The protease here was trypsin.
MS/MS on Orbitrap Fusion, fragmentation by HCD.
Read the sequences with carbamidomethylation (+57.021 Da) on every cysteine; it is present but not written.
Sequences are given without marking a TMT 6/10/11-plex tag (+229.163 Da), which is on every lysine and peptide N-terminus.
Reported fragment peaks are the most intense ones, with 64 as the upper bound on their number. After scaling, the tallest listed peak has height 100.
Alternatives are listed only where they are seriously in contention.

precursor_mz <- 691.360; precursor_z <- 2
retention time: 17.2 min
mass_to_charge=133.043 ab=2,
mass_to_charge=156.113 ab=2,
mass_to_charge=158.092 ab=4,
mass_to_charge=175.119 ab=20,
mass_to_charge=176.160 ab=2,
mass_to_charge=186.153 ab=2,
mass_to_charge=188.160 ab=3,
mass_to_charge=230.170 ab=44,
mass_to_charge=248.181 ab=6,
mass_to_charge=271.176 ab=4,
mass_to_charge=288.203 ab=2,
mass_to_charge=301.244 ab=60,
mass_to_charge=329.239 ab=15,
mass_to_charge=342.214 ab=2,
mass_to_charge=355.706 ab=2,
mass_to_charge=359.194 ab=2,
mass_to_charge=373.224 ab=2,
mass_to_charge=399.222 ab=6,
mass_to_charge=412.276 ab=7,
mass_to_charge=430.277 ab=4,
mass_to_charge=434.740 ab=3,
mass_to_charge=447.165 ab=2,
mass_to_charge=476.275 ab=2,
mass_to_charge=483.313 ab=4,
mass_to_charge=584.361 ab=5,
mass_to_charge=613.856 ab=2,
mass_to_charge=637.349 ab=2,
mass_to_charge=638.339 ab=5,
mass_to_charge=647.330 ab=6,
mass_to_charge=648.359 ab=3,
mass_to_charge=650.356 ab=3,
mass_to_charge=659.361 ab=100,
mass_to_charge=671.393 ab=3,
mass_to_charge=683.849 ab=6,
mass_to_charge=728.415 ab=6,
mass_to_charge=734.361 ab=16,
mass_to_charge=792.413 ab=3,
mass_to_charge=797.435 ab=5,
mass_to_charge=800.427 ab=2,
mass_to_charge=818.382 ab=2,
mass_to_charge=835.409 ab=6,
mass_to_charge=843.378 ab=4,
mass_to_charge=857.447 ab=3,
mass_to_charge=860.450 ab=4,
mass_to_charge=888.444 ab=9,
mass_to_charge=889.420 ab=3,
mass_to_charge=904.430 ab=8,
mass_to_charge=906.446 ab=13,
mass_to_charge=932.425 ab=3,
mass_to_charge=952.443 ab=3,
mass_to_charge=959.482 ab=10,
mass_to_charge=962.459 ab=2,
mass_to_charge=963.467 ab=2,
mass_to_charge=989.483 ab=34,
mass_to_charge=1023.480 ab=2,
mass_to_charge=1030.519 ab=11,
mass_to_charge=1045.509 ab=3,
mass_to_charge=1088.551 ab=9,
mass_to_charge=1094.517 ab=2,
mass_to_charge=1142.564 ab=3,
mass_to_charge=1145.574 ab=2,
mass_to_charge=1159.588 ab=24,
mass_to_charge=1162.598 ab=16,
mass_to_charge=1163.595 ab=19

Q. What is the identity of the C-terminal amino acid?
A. That is arginine (R).

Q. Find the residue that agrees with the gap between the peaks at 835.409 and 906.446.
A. Gap: 71.037 | Match: alanine (A) | Residue mass: 71.037

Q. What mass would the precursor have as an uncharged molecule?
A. Subtract 1.00728 from the m/z and multiply the result by 2: 1380.705 Da.

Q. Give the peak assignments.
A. 133.04 = imm(C(cam)) | 158.09 = y1-NH3 | 175.12 = y1 | 230.17 = intact tag | 271.18 = y2-NH3 | 288.20 = y2 | 301.24 = a1 | 329.24 = b1 | 342.21 = y3-NH3 | 412.28 = b2-CH4SO | 430.28 = y4 | 476.28 = b2 | 483.31 = b3-CH4SO | 584.36 = b4-CH4SO | 647.33 = y6 | 648.36 = b4 | 659.36 = prec-CH4SO++ | 671.39 = b5-CH4SO | 728.42 = b6-CH4SO | 734.36 = y7 | 792.41 = b6 | 818.38 = y8-NH3 | 835.41 = y8 | 888.44 = y9-H2O | 889.42 = y9-NH3 | 906.45 = y9 | 952.44 = b7 | 959.48 = b8-CH4SO | 989.48 = y10-CH4SO | 1023.48 = b8 | 1030.52 = b9-CH4SO | 1094.52 = b9

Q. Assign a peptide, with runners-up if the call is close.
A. VM[Oxidation]ATSGCAAIR
Estimated probability: 99%

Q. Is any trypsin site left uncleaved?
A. No missed sites.

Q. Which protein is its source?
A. CLIP-associating protein 2 (Clasp2, Q99JD4), residues 198 to 208.

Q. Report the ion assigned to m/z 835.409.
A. The ion y8 accounts for m/z 835.409: the last 8 residues (TSGCAAIR), charge 1+.